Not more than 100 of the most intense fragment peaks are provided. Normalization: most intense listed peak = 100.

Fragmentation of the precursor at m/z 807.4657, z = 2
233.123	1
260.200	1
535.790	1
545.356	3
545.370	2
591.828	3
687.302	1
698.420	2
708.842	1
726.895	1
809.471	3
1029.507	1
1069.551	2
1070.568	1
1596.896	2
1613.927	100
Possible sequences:
1) RILTVDNAADLATLK | 90%
Mods: none | Monoisotopic mass: 1612.9148 Da | Explained intensity: 87% | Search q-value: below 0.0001 | From protein: Peptide deformylase (def, B8GYE3) | Residues: 5-19 | Order taken from the database: R1-D6, N7-D10, A12-T13, L14-K15
Peaks accounted for: [(260.20, "y2"), (545.37, "y5"), (591.83, "b11 2+"), (698.42, "b6"), (1069.55, "b10"), (1613.93, "precursor")]

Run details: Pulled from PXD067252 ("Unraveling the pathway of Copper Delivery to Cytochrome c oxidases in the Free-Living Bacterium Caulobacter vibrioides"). In terms of species, the sample is from Caulobacter vibrioides NA1000. Experimental condition: strain: NA1000; material: whole cells. The protease here was trypsin. The mass spectrometer was timsTOF Pro.